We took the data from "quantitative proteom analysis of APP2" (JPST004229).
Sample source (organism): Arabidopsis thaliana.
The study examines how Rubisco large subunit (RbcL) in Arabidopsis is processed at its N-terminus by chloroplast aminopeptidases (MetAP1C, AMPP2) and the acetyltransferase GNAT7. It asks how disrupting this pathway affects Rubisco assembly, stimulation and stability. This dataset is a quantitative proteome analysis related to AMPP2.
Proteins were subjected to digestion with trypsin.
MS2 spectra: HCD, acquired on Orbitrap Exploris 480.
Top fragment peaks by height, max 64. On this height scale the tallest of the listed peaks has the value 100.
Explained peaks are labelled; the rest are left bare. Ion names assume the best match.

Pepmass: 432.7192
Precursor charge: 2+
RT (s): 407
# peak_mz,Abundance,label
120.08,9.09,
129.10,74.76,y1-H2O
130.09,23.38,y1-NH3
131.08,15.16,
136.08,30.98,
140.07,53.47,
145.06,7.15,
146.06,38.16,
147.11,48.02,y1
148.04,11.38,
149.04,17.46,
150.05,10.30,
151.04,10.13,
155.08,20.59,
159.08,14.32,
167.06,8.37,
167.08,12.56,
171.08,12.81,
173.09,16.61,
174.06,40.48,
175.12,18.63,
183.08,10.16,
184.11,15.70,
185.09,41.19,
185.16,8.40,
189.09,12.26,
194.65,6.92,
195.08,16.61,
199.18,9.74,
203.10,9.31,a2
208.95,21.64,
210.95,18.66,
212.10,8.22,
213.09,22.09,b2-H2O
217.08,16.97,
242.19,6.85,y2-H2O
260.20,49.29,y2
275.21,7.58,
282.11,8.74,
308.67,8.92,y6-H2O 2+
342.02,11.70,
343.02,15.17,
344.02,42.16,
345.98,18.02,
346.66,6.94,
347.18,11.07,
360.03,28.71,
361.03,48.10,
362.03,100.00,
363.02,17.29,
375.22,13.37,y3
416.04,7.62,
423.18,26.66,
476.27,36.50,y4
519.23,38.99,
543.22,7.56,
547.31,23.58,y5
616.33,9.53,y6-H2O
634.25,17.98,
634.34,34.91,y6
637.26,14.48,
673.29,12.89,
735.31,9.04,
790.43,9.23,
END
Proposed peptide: ETSATDLK
Probability: 99%
Chemical formula: C35H61N9O16
Neutral mass: 863.424 Da
Order not fixed by the main ion series: E1-T2